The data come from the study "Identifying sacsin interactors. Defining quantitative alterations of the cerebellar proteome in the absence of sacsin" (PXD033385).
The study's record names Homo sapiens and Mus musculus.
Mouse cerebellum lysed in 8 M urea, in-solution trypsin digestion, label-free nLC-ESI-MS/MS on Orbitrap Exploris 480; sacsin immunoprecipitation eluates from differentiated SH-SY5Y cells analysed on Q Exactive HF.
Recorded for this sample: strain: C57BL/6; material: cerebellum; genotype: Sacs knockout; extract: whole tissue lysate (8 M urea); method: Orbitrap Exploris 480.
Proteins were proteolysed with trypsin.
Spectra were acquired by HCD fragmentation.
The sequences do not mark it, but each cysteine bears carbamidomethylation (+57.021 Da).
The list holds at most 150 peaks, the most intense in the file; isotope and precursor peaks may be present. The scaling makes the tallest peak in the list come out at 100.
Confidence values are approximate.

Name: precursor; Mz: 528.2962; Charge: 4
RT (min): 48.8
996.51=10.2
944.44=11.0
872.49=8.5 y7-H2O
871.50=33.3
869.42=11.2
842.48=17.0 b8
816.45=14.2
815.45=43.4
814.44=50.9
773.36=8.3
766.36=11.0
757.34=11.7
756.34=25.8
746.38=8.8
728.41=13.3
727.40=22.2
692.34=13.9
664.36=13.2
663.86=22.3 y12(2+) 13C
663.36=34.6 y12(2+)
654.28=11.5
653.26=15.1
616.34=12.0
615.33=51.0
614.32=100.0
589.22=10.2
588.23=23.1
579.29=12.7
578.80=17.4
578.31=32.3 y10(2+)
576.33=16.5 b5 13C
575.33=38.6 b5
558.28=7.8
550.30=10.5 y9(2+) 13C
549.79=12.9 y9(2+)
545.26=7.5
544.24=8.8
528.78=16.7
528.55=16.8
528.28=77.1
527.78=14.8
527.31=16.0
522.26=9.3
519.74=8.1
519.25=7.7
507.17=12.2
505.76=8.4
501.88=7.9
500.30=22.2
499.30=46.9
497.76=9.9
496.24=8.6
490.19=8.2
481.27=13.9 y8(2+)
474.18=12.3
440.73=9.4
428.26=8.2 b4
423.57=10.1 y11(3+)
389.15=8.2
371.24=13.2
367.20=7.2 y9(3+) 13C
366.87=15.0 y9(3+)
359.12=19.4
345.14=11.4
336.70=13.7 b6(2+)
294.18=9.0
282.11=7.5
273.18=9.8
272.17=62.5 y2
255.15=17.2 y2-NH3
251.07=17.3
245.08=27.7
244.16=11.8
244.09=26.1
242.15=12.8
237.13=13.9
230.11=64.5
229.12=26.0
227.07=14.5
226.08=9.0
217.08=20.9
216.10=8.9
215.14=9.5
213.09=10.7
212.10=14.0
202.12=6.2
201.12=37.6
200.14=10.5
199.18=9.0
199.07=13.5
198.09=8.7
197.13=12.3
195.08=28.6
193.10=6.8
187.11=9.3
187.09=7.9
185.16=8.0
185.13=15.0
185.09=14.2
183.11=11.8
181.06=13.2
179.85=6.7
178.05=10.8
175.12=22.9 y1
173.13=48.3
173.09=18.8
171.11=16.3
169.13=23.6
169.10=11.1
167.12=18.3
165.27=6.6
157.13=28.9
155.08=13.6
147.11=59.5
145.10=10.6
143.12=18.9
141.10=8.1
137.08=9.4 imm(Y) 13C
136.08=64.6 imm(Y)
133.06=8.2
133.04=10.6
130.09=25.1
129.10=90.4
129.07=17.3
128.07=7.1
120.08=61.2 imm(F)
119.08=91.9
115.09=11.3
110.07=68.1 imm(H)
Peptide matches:
* SRALFPLGLGHAAEYVRPR - 99%
Modifications: none; Chemical formula: C96H152N30O24; Theoretical neutral mass: 2109.1596 Da; Explained intensity: 22%; Cleavages seen: 10 of 18; From protein: Ubiquinone biosynthesis monooxygenase COQ6, mitochondrial (Coq6, Q8R1S0); Taxon: Mus musculus; Precursor neutral mass: 2109.156 Da; Residues the ladder does not order: S1-L4, A12-R17
Probable co-eluting peptide: VECTYISIDQVPR, charge 3, m/z 527.26; its peaks: 229.12: b2 | 371.24: y3 | 499.30: y4 | 614.32: y5 | 653.26: b5 | 814.44: y7